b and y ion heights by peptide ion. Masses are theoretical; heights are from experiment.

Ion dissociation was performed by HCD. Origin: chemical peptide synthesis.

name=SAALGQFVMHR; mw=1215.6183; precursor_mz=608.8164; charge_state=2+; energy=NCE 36
1058.556  11 <y9>
987.519  26 <y8>
874.435  100 <y7>
817.414  16 <y6>
689.355  32 <y5>
542.287  19 <y4>
529.782  3 <y9++>
494.263  5 <y8++>
443.218  17 <y3>
437.721  6 <y7++>
345.181  2 <y5++>
343.198  3 <b4>
312.178  11 <y2>
230.114  56 <b3>
175.119  18 <y1>
159.076  50 <b2>
//

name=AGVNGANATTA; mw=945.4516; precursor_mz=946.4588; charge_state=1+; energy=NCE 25
857.411  33 <b10>
756.363  74 <b9>
655.316  100 <b8>
584.279  40 <b7>
470.236  25 <b6>
//

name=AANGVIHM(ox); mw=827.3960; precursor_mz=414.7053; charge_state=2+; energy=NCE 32
757.366  4 <y7>
686.329  23 <y6>
572.286  32 <y5>
515.265  7 <y4>
416.196  61 <y3>
314.146  6 <b4>
303.112  100 <y2>
257.124  3 <b3>
166.053  11 <y1>
143.081  43 <b2>
//

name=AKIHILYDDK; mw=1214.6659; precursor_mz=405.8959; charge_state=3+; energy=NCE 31
903.457  10 <y7>
839.514  1 <b7>
766.398  35 <y6>
676.450  7 <b6>
653.314  57 <y5>
572.822  6 <y9++>
563.366  22 <b5>
540.230  57 <y4>
508.774  7 <y8++>
477.774  4 <b8++>
452.232  33 <y7++>
450.282  67 <b4>
377.167  38 <y3>
338.729  4 <b6++>
327.161  1 <y5++>
313.223  2 <b3>
282.187  4 <b5++>
262.140  100 <y2>
225.645  6 <b4++>
200.139  7 <b2>
147.113  36 <y1>
//